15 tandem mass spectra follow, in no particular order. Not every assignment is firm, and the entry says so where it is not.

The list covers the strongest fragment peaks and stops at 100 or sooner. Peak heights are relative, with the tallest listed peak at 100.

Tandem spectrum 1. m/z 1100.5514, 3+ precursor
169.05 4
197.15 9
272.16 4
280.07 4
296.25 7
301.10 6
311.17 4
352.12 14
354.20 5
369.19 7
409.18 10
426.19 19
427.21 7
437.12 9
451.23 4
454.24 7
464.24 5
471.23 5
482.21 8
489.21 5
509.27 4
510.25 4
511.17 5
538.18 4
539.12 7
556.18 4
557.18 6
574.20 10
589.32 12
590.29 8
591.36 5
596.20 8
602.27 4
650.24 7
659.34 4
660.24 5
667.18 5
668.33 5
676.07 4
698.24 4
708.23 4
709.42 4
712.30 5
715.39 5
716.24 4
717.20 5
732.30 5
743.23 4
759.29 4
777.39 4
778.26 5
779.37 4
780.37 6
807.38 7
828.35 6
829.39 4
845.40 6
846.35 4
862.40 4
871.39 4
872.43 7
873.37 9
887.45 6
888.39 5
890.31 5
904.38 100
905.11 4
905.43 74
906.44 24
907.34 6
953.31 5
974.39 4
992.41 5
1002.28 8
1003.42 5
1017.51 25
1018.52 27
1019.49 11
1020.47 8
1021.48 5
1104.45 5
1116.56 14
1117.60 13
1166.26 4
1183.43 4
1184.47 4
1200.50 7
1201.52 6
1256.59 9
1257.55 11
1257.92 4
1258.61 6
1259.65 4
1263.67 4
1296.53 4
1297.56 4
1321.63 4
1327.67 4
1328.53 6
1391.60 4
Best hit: GTFGNNWLFYIPVVGENAGM(ox)VIPFAYGPPR [almost certain]
Bond coverage: 14 of 29 | Protein's organism: Trichodesmium erythraeum | Order not fixed by the main ion series: G1-W7, F9-Y10, I11-N17, A18-G19, P29-R30
Matched peaks: 904.38: y(8), 1017.51: y(9), 426.19: y(4), 1116.56: y(10), 352.12: y(3)-NH3, 1117.60: y(10) isotope, 589.32: y(5), 409.18: y(4)-NH3, 574.20: b(6)-NH3, 873.37: b(8)-NH3, 427.21: y(4) isotope, 807.38: y(7), 369.19: y(3), 1200.50: b(10), 1201.52: b(10) isotope, 660.24: y(6), 890.31: b(8), 759.29: b(7)-H2O, 777.39: b(7), 272.16: y(2), 1263.67: y(11), 1296.53: b(11)-NH3, 1297.56: b(11)-NH3 isotope, 1391.60: y(13), 1183.43: b(10)-NH3

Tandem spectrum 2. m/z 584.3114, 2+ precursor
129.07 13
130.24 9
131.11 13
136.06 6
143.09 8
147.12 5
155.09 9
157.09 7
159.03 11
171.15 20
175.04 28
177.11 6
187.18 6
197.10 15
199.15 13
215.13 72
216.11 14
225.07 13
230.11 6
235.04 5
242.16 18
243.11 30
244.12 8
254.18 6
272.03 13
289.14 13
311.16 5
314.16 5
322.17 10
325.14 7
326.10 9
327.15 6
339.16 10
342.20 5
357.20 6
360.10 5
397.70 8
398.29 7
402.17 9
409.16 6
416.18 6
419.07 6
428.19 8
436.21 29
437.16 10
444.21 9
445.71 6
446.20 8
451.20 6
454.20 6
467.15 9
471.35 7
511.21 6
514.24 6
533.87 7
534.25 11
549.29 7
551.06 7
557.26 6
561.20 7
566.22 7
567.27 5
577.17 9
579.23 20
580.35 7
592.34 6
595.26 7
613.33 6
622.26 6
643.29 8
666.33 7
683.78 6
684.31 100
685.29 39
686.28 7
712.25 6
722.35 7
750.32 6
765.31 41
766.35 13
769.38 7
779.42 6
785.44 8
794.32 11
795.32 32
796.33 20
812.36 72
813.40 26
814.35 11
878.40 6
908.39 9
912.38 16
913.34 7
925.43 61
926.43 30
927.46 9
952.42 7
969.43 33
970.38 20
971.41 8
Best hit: EILQTFFNR [almost certain]
Bond coverage: 6 of 8 | Protein's organism: Trichodesmium erythraeum | Order not fixed by the main ion series: E1-I2, T5-F6
Matched peaks: 684.31: y(5), 812.36: y(6), 215.13: a(2), 925.43: y(7), 685.29: y(5) isotope, 795.32: y(6)-NH3, 243.11: b(2), 926.43: y(7) isotope, 436.21: y(3), 175.04: y(1), 813.40: y(6) isotope, 796.33: y(6)-NH3 isotope, 289.14: y(2), 225.07: b(2)-H2O, 794.32: y(6)-H2O, 437.16: y(3) isotope, 467.15: b(4)-NH3, 908.39: y(7)-NH3, 666.33: y(5)-H2O, 566.22: y(4)-NH3, 157.09: y(1)-H2O, 557.26: a(5)

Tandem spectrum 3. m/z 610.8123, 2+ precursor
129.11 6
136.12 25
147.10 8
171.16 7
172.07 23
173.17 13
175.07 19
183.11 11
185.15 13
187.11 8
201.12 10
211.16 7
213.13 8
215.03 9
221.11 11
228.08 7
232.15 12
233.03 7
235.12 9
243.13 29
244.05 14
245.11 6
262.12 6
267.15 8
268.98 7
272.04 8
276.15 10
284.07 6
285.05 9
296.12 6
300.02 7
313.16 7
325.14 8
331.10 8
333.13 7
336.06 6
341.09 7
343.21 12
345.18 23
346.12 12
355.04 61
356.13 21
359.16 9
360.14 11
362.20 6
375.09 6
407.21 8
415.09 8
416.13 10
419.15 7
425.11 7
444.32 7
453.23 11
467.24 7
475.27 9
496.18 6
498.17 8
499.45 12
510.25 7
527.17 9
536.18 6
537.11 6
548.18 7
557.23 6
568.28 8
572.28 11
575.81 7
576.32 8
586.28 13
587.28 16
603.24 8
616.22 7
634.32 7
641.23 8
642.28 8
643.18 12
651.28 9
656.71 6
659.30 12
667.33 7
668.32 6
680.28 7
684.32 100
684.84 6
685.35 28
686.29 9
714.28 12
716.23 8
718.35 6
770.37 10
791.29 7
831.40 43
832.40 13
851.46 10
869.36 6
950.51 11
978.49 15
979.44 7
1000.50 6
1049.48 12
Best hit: GNAFFPNLQGR [almost certain]
Bond coverage: 8 of 10 | Protein's organism: Trichodesmium erythraeum | Order not fixed by the main ion series: G1-N2, N7-L8
Matched peaks: 684.32: y(6), 831.40: y(7), 243.13: b(3), 172.07: b(2), 175.07: y(1), 587.28: y(5), 978.49: y(8), 832.40: y(7) isotope, 1049.48: y(9), 232.15: y(2), 360.14: y(3), 215.03: a(3) or y(2)-NH3, 667.33: y(6)-NH3, 616.22: b(6)-H2O, 979.44: y(8) isotope, 634.32: b(6), 362.20: a(4)

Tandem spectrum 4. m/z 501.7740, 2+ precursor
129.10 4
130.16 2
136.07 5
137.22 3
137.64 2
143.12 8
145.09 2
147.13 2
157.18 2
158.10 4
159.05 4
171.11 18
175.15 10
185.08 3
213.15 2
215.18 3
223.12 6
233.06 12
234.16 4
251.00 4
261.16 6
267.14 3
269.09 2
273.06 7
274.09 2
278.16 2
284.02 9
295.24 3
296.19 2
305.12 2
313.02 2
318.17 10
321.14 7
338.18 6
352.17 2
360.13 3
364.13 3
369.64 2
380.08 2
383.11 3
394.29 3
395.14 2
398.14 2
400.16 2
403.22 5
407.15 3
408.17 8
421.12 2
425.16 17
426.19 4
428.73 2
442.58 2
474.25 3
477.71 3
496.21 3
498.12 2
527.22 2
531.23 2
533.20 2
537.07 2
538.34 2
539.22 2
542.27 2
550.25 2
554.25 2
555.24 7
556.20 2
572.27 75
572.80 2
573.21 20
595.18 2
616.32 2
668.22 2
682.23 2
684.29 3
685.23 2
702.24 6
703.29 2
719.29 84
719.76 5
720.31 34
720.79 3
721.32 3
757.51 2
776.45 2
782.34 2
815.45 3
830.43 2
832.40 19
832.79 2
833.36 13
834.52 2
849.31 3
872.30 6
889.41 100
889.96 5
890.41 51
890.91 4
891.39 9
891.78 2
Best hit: IGLFFSYR [almost certain]
Bond coverage: 7 of 7 | Protein's organism: Trichodesmium erythraeum | Order not fixed by the main ion series: none
Matched peaks: 889.41: y(7), 719.29: y(5), 572.27: y(4), 832.40: y(6), 171.11: b(2), 425.16: y(3), 175.15: y(1), 284.02: b(3), 143.12: a(2), 408.17: y(3)-NH3, 555.24: y(4)-NH3, 321.14: y(2)-NH3, 338.18: y(2), 136.07: imm Y, 426.19: y(3) isotope, 158.10: y(1)-NH3, 407.15: y(3)-H2O, 554.25: y(4)-H2O, 556.20: y(4)-NH3 isotope

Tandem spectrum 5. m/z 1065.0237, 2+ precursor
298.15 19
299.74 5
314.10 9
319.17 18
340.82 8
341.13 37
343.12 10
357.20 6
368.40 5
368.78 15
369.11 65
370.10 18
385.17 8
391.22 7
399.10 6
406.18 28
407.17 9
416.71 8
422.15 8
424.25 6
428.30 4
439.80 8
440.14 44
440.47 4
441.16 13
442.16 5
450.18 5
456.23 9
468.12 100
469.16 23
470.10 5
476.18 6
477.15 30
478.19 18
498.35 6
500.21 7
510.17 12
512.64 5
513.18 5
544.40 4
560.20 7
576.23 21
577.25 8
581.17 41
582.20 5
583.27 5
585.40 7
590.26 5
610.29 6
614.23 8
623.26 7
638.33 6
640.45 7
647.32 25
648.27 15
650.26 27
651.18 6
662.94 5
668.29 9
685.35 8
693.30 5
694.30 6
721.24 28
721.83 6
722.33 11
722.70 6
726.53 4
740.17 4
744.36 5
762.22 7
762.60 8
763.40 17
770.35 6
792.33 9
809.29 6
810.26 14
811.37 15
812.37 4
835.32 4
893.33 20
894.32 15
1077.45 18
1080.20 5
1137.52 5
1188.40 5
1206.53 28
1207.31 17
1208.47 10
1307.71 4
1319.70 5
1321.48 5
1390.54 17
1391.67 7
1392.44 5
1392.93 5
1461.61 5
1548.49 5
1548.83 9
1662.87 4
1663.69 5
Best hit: (pyro)-QADAVLSAALEAIMDAVASGDK [almost certain]
Bond coverage: 16 of 21 | Protein's organism: Trichodesmium erythraeum | Order not fixed by the main ion series: Q1-D3, A12-I13, G20-K22
Matched peaks: 468.12: b(5), 369.11: b(4), 440.14: a(5), 581.17: b(6), 341.13: a(4), 477.15: y(5), 1206.53: y(12), 406.18: y(4), 721.24: b(8)-H2O, 650.26: b(7)-H2O, 647.32: y(7), 469.16: b(5) isotope, 576.23: y(6), 893.33: y(9), 298.15: b(3), 319.17: y(3), 370.10: b(4) isotope, 1077.45: y(11), 1390.54: y(14), 810.26: b(9), 407.17: y(4) isotope, 1548.83: y(16), 668.29: b(7), 792.33: b(9)-H2O, 577.25: y(6) isotope, 1391.67: y(14) isotope, 762.22: y(8), 1461.61: y(15), 1188.40: y(12)-H2O, 744.36: y(8)-H2O, 582.20: b(6) isotope, 1319.70: y(13), 450.18: b(5)-H2O

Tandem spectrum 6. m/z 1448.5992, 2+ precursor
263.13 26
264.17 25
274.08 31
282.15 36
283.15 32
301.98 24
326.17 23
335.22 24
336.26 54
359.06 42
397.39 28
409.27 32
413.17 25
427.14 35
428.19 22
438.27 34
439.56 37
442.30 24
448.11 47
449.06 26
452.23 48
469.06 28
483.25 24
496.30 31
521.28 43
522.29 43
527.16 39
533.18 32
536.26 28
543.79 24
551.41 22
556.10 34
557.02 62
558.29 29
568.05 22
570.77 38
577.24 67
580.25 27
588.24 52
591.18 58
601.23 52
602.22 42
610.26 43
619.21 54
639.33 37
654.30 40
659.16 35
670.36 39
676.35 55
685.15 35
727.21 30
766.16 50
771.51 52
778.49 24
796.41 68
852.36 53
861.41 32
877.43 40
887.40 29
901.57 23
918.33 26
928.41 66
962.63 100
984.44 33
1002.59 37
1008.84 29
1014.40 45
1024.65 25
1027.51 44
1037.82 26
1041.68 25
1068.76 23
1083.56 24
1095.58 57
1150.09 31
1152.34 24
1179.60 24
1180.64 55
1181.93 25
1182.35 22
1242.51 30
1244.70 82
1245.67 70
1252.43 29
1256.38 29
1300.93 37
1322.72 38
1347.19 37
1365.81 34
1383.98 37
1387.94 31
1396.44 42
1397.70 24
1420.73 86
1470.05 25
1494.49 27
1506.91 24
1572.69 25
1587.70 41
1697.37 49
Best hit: GM(ox)EDGIDEGM(ox)SAVTGQFDIDWGDYQK [highly likely]
Bond coverage: 6 of 25 | Protein's organism: Trichodesmium erythraeum | Order not fixed by the main ion series: G1-I6, D7-V13, T14-D18, I19-D20, G22-D23, Y24-K26
Matched peaks: 796.41: y(6), 619.21: b(6), 601.23: b(6)-H2O, 610.26: y(5), 438.27: y(3), 536.26: y(4)-NH3, 1572.69: y(13), 1024.65: y(8), 1397.70: y(11)-NH3 or a(14)

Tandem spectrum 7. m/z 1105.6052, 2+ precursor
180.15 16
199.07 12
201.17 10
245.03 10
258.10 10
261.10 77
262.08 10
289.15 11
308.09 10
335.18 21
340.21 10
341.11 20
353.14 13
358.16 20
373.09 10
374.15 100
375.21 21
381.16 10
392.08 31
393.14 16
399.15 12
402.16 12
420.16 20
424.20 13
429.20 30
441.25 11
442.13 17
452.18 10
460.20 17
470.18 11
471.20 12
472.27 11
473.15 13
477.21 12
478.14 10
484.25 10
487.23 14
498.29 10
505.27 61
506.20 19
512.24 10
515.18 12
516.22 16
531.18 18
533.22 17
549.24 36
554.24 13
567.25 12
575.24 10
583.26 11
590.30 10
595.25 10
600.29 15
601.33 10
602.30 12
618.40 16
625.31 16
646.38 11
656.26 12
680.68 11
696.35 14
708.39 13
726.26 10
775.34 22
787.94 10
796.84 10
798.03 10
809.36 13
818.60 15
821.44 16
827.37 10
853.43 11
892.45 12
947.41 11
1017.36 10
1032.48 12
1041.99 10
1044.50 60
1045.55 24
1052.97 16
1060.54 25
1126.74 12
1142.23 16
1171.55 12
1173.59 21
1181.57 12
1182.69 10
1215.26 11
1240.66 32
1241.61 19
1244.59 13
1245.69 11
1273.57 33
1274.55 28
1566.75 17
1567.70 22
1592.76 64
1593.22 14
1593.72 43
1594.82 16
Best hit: LM(ox)LMIPGPTPVPETALLAMAK [more likely than not] or LMLM(ox)IPGPTPVPETALLAMAK [less likely]
Same sequence; the site is what is uncertain.
Protein's organism: Trichodesmium erythraeum
Matched peaks (best match): 374.15: b(3), 261.10: b(2), 1592.76: y(16), 505.27: b(4), 1044.50: y(10), 1240.66: y(12), 1045.55: y(10) isotope, 375.21: b(3) isotope, 420.16: y(4), 1241.61: y(12) isotope, 506.20: b(4) isotope, 533.22: y(5), 516.22: y(5)-NH3, 618.40: b(5), 600.29: b(5)-H2O, 487.23: b(4)-H2O, 477.21: a(4), 402.16: y(4)-H2O, 947.41: y(9), 646.38: y(6), 853.43: y(17)(2+), 796.84: y(16)(2+), 590.30: a(5)

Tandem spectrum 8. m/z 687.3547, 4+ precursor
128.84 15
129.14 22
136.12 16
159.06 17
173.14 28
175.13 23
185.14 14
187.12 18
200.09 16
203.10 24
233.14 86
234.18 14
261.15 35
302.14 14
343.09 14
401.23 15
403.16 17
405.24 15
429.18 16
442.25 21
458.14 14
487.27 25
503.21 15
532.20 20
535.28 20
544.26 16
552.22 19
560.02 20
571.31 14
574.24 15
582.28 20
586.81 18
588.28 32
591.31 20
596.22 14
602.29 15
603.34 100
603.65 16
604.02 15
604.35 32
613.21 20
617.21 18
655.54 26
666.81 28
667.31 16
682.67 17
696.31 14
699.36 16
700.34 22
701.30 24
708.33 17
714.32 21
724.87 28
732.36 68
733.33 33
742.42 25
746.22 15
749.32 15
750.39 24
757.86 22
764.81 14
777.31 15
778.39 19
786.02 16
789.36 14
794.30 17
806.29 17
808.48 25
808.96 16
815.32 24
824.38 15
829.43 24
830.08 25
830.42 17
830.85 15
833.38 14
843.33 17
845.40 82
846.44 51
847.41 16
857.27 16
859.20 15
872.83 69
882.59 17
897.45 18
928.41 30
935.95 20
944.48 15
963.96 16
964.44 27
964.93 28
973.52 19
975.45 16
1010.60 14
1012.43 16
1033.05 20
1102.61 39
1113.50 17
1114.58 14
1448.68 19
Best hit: IFM(ox)GSMHGPLLVDTEEKLEPIFAR [about even] or IFMGSM(ox)HGPLLVDTEEKLEPIFAR [about even]
Same sequence; the site is what is uncertain.
Protein's organism: Trichodesmium erythraeum
Matched peaks (best match): 603.34: y(5), 233.14: a(2), 845.40: y(7), 732.36: y(6), 846.44: y(7) isotope, 1102.61: y(9), 261.15: b(2), 733.33: y(6) isotope, 724.87: y(12)(2+), 175.13: y(1), 714.32: y(6)-H2O, 935.95: y(16)(2+), 1033.05: y(18)(2+), 552.22: b(5), 973.52: y(8), 708.33: b(13)(2+), 544.26: b(10)(2+), 963.96: y(17)(2+), 302.14: y(5)(2+)

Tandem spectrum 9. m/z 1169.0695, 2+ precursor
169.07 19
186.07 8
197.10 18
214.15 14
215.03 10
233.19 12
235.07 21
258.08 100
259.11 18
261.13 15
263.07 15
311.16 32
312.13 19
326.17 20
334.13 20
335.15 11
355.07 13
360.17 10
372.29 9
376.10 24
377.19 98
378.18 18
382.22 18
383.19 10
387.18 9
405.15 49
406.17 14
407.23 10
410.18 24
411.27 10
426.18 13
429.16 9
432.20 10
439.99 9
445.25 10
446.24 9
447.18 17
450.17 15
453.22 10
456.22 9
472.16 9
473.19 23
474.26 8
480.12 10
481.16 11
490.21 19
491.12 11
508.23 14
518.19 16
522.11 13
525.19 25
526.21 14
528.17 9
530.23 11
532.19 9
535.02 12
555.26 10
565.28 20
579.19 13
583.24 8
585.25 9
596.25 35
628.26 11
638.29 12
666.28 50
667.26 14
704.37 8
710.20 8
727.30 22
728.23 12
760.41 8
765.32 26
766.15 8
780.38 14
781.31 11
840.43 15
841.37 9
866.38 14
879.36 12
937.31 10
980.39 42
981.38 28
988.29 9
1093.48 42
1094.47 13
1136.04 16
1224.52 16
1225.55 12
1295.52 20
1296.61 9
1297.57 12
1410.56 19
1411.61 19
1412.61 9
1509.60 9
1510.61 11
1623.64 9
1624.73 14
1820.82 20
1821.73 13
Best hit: AADFIPVNVDAMINTVTDDSTK [almost certain]
Bond coverage: 16 of 21 | Protein's organism: Trichodesmium erythraeum | Order not fixed by the main ion series: A1-D3, P6-V7, S20-K22
Matched peaks: 258.08: b(3), 377.19: a(4), 666.28: y(6), 405.15: b(4), 980.39: y(9), 1093.48: y(10), 981.38: y(9) isotope, 765.32: y(7), 565.28: y(5), 1295.52: y(12), 490.21: a(5), 1410.56: y(13), 1411.61: y(13) isotope, 518.19: b(5), 1224.52: y(11), 450.17: y(4), 406.17: b(4) isotope, 866.38: y(8), 667.26: y(6) isotope, 1094.47: y(10) isotope, 1225.55: y(11) isotope, 335.15: y(3), 432.20: y(4)-H2O, 1623.64: y(15), 387.18: b(4)-H2O, 1509.60: y(14), 1296.61: y(12) isotope, 766.15: y(7) isotope

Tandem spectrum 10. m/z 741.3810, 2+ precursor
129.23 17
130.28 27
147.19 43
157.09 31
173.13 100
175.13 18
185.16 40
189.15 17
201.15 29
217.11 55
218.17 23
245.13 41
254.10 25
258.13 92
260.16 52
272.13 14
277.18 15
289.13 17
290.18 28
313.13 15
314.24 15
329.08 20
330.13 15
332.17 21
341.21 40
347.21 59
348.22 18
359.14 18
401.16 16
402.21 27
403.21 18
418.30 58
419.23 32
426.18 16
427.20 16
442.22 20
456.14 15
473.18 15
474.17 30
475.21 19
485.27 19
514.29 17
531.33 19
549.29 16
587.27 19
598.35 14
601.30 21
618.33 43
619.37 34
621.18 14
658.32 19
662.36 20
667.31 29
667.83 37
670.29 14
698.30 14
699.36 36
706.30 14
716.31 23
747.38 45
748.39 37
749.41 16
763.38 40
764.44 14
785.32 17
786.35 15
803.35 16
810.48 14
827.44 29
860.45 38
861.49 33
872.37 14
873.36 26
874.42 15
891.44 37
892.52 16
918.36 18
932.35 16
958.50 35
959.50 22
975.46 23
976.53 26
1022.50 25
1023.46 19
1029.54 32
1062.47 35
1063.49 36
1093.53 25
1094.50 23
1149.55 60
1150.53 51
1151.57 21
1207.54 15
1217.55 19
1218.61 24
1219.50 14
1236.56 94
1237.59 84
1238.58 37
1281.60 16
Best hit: SIGMAMQTLM(ox)LAAK [almost certain]
Bond coverage: 11 of 13 | Protein's organism: Trichodesmium erythraeum | Order not fixed by the main ion series: S1-I2
Matched peaks: 173.13: a(2), 258.13: b(3), 147.19: y(1), 763.38: y(7), 891.44: y(8), 1062.47: b(10)-H2O, 201.15: b(2), 402.21: y(4), 1093.53: y(10), 1022.50: y(9), 662.36: y(6), 442.22: b(5)-H2O, 531.33: y(5)-H2O, 1023.46: y(9) isotope, 289.13: y(3), 1281.60: y(12), 892.52: y(8) isotope, 549.29: y(5), 803.35: b(8)-NH3, 1207.54: y(11)-NH3, 272.13: y(3)-NH3, 764.44: y(7) isotope

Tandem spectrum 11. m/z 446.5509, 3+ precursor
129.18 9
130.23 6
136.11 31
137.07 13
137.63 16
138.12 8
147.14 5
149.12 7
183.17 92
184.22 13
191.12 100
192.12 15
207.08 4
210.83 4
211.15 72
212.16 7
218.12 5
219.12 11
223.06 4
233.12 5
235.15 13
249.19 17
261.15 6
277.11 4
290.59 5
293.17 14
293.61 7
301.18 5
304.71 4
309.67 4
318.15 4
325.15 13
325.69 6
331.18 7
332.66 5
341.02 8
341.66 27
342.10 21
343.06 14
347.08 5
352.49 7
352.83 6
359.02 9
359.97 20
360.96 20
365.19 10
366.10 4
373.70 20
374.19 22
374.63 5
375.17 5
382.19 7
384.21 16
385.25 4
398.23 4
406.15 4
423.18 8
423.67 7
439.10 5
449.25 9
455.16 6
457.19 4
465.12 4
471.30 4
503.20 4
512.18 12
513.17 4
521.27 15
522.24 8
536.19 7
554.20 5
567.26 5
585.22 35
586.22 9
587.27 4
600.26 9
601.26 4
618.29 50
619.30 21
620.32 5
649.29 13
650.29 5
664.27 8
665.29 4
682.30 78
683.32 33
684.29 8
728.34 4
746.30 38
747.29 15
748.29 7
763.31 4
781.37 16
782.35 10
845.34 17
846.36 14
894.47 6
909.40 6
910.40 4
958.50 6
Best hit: AFPLYPHM(ox)M(ox)AK [almost certain]
Bond coverage: 10 of 10 | Protein's organism: Trichodesmium erythraeum | Order not fixed by the main ion series: none
Matched peaks: 191.12: a(2), 183.17: y(3)(2+), 746.30: y(6), 136.11: imm Y, 341.66: y(8)(3+), 373.70: y(6)(2+), 747.29: y(6) isotope, 325.15: y(5)(2+), 649.29: y(5), 512.18: y(4), 219.12: b(2), 365.19: y(3), 129.18: y(1)-H2O, 423.18: y(10)(3+), 909.40: y(7), 147.14: y(1), 650.29: y(5) isotope, 218.12: y(2), 910.40: y(7) isotope, 513.17: y(4) isotope

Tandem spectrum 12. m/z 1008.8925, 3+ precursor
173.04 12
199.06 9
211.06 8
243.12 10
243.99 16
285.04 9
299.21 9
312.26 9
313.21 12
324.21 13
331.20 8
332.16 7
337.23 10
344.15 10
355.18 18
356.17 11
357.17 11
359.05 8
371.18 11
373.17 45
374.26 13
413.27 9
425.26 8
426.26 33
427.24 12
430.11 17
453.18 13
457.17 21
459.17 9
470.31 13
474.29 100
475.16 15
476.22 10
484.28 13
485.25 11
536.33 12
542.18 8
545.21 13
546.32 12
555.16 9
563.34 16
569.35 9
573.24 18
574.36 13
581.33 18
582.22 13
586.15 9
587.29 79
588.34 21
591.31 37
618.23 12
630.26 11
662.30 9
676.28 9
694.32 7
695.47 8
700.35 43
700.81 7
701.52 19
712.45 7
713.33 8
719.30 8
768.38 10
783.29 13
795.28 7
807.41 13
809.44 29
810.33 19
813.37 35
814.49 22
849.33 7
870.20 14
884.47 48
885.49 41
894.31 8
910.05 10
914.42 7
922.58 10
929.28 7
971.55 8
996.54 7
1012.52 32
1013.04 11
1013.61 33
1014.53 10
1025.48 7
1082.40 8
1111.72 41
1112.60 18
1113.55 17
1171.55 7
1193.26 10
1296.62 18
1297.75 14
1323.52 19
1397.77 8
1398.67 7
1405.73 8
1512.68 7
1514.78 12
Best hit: TAAFSLPILEQIDIDTNAVQALILTPTR [almost certain]
Bond coverage: 14 of 27 | Protein's organism: Trichodesmium erythraeum | Order not fixed by the main ion series: T1-A2, F4-L6, P7-L9, E10-Q11, I12-D15, N17-A18, A21-L22, P26-R28
Matched peaks: 474.29: y(4), 587.29: y(5), 884.47: y(8), 373.17: y(3), 700.35: y(6), 1111.72: y(10), 591.31: b(6), 813.37: y(7) or y(15)(2+), 1012.52: y(9), 588.34: y(5) isotope, 457.17: y(4)-NH3, 355.18: y(3)-H2O, 1296.62: y(12), 573.24: b(6)-H2O, 243.99: b(3), 475.16: y(4) isotope, 1297.75: y(12) isotope, 374.26: y(3) isotope, 173.04: b(2), 1397.77: y(13), 914.42: b(9), 1398.67: y(13) isotope, 1025.48: b(10)-H2O, 1171.55: b(11)

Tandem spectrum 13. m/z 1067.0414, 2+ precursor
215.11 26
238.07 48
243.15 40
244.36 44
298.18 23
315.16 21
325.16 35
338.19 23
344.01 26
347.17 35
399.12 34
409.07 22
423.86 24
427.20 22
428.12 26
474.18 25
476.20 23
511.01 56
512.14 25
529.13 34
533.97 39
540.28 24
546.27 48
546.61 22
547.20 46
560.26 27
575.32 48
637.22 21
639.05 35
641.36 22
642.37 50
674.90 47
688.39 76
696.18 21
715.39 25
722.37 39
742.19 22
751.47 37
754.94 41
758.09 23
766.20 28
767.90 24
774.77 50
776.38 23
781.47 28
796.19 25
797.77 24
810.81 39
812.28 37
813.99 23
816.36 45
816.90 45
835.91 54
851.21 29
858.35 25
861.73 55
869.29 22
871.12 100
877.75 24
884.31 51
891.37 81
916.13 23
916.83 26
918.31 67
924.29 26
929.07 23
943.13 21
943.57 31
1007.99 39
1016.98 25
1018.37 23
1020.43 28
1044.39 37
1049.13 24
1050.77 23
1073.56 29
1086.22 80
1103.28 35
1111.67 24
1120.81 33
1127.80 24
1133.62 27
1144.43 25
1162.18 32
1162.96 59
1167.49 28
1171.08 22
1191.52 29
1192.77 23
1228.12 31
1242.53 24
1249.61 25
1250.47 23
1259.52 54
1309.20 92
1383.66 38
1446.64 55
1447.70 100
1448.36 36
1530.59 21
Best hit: ELIALM(ox)PTDNTGTTISTNPK [highly likely]
Bond coverage: 8 of 19 | Protein's organism: Trichodesmium erythraeum | Order not fixed by the main ion series: E1-L2, I3-A4, P7-D9, N10-T11, G12-I15, S16-N18, P19-K20
Matched peaks: 918.31: y(9), 1446.64: y(14), 546.27: y(5), 244.36: y(2), 243.15: b(2), 1133.62: y(11), 215.11: a(2), 540.28: b(5), 338.19: b(3)-H2O, 641.36: y(6)-H2O, 427.20: b(4)

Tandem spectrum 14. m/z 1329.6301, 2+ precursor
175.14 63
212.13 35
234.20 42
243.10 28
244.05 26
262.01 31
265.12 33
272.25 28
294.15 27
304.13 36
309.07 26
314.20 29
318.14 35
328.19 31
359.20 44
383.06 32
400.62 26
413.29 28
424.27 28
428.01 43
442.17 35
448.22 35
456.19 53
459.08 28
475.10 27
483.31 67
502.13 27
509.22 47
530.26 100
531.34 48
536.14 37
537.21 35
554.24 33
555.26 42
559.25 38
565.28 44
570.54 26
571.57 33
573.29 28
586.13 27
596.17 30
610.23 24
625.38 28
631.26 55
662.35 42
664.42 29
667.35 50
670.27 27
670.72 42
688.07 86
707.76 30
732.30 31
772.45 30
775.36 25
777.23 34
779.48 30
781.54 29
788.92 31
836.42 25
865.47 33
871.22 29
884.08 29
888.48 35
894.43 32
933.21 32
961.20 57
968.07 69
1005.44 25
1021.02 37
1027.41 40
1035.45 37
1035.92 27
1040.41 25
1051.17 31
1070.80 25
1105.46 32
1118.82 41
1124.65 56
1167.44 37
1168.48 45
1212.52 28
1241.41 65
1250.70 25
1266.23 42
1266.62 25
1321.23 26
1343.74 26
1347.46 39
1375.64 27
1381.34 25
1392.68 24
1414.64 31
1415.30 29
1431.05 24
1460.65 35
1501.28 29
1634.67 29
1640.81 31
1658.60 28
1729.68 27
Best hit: ATQSLAPNFAYDLVC(cam)FQTTPEER [highly likely]
Bond coverage: 7 of 22 | Protein's organism: Trichodesmium erythraeum | Order not fixed by the main ion series: A1-L13, C15-Q17, P20-E21
Matched peaks: 530.26: y(4), 483.31: b(5)-H2O, 175.14: y(1), 631.26: y(5), 555.26: b(6)-NH3, 1167.44: y(9), 304.13: y(2), 554.24: b(6)-H2O, 732.30: y(6), 1634.67: b(15)-NH3, 1375.64: b(13)-NH3, 1266.62: y(10), 1392.68: b(13)

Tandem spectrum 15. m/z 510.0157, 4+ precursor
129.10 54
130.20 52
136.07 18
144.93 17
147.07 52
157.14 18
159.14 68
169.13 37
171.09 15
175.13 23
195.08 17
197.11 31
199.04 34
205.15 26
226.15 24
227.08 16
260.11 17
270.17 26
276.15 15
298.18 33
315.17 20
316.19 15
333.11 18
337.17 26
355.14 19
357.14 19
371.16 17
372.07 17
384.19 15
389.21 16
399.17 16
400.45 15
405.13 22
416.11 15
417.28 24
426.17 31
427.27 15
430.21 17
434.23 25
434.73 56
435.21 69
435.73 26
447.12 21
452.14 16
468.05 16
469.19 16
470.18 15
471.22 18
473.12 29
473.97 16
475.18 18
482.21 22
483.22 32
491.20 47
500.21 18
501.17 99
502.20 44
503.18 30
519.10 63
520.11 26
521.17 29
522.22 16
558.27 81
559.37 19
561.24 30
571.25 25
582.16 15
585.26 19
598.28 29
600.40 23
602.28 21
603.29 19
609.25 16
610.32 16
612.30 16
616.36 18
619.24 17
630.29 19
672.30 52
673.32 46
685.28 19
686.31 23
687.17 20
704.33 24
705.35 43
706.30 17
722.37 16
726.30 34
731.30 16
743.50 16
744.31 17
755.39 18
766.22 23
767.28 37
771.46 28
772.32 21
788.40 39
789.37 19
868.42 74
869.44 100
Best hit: GSWKPEENQLPVTHSSIK [almost certain]
Bond coverage: 11 of 17 | Protein's organism: Trichodesmium erythraeum | Order not fixed by the main ion series: G1-S2, W3-E6, N8-Q9
Matched peaks: 868.42: y(8), 159.14: imm W, 129.10: y(1)-H2O, 672.30: y(6), 147.07: y(1), 491.20: y(9)(2+), 771.46: y(7), 571.25: y(5), 434.23: y(4), 585.26: b(10)(2+), 685.28: b(6), 260.11: y(2), 144.93: b(2), 612.30: y(11)(2+)

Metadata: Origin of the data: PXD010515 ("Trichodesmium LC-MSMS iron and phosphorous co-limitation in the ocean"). Taxonomy: Trichodesmium erythraeum IMS101. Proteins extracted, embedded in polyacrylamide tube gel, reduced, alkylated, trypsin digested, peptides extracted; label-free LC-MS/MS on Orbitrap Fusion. Conditions of this sample: strain: IMS101. Proteolysis was carried out with trypsin. MS used: Orbitrap Fusion. The fragment scans are low resolution (about ±0.5 m/z).